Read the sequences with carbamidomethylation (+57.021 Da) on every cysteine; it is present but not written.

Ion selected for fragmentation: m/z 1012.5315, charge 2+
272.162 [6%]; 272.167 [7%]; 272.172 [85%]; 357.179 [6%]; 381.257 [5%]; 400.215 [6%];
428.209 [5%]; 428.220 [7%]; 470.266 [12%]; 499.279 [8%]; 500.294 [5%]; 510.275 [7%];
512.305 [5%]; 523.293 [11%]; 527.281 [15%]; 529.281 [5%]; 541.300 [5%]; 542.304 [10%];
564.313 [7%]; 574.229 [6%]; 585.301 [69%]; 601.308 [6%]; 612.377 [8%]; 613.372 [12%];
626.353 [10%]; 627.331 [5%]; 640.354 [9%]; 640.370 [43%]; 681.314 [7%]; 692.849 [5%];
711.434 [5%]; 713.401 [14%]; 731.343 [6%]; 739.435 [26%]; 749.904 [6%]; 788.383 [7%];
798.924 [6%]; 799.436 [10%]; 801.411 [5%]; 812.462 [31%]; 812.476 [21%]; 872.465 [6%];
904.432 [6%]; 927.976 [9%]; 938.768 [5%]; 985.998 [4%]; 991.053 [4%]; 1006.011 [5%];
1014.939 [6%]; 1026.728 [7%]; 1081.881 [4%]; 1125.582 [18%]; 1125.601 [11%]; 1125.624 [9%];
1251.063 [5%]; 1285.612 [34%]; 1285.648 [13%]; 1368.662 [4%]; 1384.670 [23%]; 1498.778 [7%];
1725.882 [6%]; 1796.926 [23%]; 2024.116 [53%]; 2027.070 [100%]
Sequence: AVGAEVIVCPTDVKPTDPR, very strong
Precursor mass error: +3.8 ppm
Share of listed intensity explained: 46%
Cleavages seen: 11 of 18
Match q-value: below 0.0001
Residues whose order the peaks leave open: A1-G3, P10-D12, P15-D17, P18-R19
Explained peaks: 272.172 -> y2; 585.301 -> y5; 713.401 -> y6; 812.462 -> y7; 1125.582 -> y10; 1285.612 -> y11; 1384.670 -> y12; 692.849 -> y12 2+; 798.924 -> y14 2+; 1725.882 -> y15; 1796.926 -> y16; 428.209 -> b5; 527.281 -> b6; 640.370 -> b7; 739.435 -> b8; 357.179 -> VGAE internal; 541.300 -> PTDVK internal

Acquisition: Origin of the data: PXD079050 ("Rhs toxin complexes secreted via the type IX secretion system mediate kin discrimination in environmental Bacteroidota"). Taxon: Chryseobacterium nematophagum. The enzyme used for digestion was trypsin. Tandem mass spectra were obtained on timsTOF HT.